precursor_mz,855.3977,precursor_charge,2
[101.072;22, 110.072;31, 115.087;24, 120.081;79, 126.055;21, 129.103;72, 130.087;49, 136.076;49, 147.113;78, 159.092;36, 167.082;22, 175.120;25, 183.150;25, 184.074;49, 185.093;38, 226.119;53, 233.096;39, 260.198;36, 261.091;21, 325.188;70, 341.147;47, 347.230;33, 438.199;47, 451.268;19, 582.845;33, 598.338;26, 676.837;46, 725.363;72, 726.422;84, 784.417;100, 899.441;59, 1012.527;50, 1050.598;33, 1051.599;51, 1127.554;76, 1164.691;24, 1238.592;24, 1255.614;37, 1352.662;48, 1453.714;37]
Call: EMPPQDIDWFYVR[+14.0157]
How sure: very low
Assigned peaks:
784.42	y5
120.08	F immonium
1127.55	y8
725.36	y11^2
899.44	y6
226.12	int(PQ)
1012.53	y7
136.08	Y immonium
1352.66	y10
438.20	int(PPQD)
341.15	int(PQD)
676.84	y10^2
233.10	a2
1255.61	y9
159.09	W immonium
598.34	y4
1238.59	y9-NH3
101.07	Q immonium
261.09	b2
451.27	y3

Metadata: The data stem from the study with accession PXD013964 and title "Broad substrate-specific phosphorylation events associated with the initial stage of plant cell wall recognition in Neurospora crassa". The material is from Neurospora crassa. Recorded for this sample: strain: FGSC 2489; genotype: wild type; medium: Vogel's salts, pre-grown on 2% sucrose; treatment: cellobiose; dose: 0.5%; time: 2 minute. Proteolysis was carried out with trypsin. Measurements were performed with Q Exactive as the instrument.